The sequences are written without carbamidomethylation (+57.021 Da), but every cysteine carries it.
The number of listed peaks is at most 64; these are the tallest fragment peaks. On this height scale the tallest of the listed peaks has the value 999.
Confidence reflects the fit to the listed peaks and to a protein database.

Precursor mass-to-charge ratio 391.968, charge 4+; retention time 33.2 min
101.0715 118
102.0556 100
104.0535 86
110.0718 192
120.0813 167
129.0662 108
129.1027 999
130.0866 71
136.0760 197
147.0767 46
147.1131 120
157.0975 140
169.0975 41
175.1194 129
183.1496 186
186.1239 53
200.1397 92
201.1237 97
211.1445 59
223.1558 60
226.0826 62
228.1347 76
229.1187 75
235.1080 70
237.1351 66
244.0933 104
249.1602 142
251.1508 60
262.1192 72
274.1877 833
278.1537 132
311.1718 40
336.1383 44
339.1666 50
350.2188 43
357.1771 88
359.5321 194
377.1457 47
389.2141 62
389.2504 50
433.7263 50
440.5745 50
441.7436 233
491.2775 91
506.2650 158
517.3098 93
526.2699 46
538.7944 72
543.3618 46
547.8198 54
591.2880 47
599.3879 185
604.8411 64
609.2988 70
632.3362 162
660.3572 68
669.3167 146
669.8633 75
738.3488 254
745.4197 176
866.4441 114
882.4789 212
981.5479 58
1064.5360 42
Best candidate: AGVENLVHIDKDVR (99%)
Modified residues: none; Molecular formula: C67H113N21O22; Calculated monoisotopic mass: 1563.8369 Da; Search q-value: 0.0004; From protein: Alpha-adducin-like (LOC116291292, A0A6P8HNR1); Protein positions: 319-332; Measured neutral mass: 1563.843 Da; Stretches of unproven order: A1-G2
Interpreted peaks:
- 101.0715: a2
- 102.0556: Imm-E
- 110.0718: Imm-H
- 129.0662: b2
- 175.1194: y1
- 200.1397: a3
- 228.1347: b3
- 274.1877: y2
- 339.1666: b4-H2O
- 350.2188: int. LVH
- 357.1771: b4
- 389.2141: y3
- 441.7436: y7²⁺
- 491.2775: y8²⁺
- 517.3098: y4
- 547.8198: y9²⁺
- 604.8411: y10²⁺
- 632.3362: y5
- 660.3572: y11-H2O²⁺
- 745.4197: y6
- 882.4789: y7
- 981.5479: y8

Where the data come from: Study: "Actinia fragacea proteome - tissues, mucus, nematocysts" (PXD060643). Sample species: Actinia fragacea. Sample details: extract: SDT buffer protein extract, trypsin digest. Enzyme: trypsin. The fragmentation method was HCD, and the measurements were made on Q Exactive HF.